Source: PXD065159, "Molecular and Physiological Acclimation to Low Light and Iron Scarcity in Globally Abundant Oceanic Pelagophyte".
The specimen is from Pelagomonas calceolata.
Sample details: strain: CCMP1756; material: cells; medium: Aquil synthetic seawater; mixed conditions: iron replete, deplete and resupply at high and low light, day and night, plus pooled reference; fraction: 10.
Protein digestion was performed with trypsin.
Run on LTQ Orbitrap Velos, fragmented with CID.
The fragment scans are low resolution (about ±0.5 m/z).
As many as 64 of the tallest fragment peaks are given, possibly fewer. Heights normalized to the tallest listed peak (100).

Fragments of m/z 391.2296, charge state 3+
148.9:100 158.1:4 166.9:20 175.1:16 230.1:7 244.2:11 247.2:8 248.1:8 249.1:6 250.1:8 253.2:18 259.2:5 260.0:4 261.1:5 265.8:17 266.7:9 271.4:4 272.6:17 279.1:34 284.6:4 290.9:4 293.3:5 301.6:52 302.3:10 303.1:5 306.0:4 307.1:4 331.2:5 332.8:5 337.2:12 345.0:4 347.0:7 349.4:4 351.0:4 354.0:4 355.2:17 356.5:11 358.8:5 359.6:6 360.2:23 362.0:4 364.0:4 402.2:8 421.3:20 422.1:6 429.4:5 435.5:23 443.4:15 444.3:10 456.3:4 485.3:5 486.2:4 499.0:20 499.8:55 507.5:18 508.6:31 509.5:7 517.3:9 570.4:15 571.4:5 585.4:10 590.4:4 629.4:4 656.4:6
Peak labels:
mz,ion
175.1,y1 +R
402.2,y3 +VQ
570.4,y5 +AP
421.3,y7^2+ +RD
331.2,b1 +(tmt)-T
244.2,b2^2+ +R
301.6,b3^2+ +D
337.2,b4^2+ +A
435.5,b6^2+ +PV
499.8,b7^2+ +Q
585.4,b3-NH3
571.4,y5 isotope
Peptide matches:
1) (tmt)-TRDAPVQR (confidence 99%)
PTMs: a TMT 6/10/11-plex tag on the N-terminus
Elemental formula: C46[13C]4H87N16[15N]O15
Precursor mass error: -0.2 ppm
Matched intensity: 29%
Protein match: Glycosyltransferase 2-like domain-containing protein (PECAL_4P15750, A0A8J2WZ53)
Protein's organism: Pelagomonas calceolata